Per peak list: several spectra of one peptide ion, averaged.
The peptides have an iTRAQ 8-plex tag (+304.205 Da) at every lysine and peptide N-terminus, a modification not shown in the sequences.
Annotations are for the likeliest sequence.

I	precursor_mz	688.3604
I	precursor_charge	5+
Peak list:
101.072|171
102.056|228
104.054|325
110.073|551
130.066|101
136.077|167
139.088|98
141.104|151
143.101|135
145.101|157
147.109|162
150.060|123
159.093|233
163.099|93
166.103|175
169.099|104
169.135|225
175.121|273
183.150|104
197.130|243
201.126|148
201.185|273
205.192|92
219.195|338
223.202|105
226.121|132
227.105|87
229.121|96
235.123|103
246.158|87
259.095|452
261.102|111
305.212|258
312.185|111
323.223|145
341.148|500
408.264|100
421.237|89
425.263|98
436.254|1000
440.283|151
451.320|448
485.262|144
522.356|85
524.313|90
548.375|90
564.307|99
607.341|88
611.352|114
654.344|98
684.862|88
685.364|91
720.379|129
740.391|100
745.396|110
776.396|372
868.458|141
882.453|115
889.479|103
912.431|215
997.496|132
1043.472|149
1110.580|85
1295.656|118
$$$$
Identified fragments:
| m/z | ion |
|---|---|
| 101.072 | imm Q |
| 102.056 | imm E |
| 104.054 | imm M |
| 110.073 | imm H |
| 159.093 | imm W |
| 175.121 | y1 |
| 305.212 | whole tag |
| 312.185 | y2 |
| 341.148 | internal PQD |
| 408.264 | a1 |
| 425.263 | y3 |
| 436.254 | b1 |
| 611.352 | y4 |
| 740.391 | y5 |
| 776.396 | b4 |
| 868.458 | y6 |
| 889.479 | b5 |
| 997.496 | y7 |
| 1110.580 | y8 |
| 1295.656 | y10 |
First choice: MPQDLPPVLAEPHAGWVNALEQEWLHR, probability 90%
Elemental formula: C150[13C]7H237N42[15N]O42S | Monoisotopic mass: 3436.7657 Da | Protein: Protein YnjB (ynjB, P76223)

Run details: Taxonomy: Escherichia coli. Acquired with HCD fragmentation.